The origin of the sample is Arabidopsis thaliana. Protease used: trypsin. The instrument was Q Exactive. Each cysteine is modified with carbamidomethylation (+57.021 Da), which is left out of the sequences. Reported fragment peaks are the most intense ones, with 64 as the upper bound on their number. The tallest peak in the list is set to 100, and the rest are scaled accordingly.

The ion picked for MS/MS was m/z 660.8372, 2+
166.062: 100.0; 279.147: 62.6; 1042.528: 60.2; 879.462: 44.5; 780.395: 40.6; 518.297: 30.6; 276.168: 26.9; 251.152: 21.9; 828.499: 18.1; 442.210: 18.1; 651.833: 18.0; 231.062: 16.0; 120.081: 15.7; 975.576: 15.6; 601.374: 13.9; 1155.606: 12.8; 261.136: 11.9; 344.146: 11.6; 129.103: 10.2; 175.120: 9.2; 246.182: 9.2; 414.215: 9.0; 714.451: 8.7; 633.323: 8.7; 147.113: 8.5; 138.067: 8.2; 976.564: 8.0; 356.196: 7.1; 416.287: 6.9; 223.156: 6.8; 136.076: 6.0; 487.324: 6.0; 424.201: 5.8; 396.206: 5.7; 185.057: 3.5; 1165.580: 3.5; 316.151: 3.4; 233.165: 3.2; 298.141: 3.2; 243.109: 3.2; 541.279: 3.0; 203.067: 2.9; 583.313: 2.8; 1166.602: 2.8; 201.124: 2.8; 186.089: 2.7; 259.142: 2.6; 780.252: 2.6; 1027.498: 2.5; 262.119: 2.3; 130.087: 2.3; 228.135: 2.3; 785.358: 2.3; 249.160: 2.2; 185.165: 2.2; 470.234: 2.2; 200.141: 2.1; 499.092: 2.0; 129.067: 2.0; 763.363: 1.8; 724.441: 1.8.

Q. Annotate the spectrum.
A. 120.08 [Imm-F], 136.08 [Imm-Y], 138.07 [a1], 166.06 [b1], 175.12 [y1], 251.15 [a2], 259.14 [y2-NH3], 261.14 [b2-H2O], 276.17 [y2], 279.15 [b2], 414.22 [a3], 424.20 [b3-H2O], 442.21 [b3], 518.30 [y4], 541.28 [b4], 633.32 [y5], 651.83 [precursor-H2O++], 763.36 [y6-NH3], 780.40 [y6], 879.46 [y7], 1027.50 [b8-H2O], 1042.53 [y8], 1155.61 [y9]

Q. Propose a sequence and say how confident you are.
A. [+27.9949]-HLYVFDLETR, 90%

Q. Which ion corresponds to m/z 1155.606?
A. The ion observed at m/z 1155.606 is y9. It represents the last 9 residues (LYVFDLETR), charge 1+.

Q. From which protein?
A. Thiohydroximate-O-sulfate sulfur/sulfate-lyase (nitrile-forming) NSP2 (NSP2, O49326), residues 195 to 204 (other genes whose proteins hold it: 9).

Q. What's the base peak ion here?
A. mz=166.062; ion=b1; description=the first residue (H), charge 1+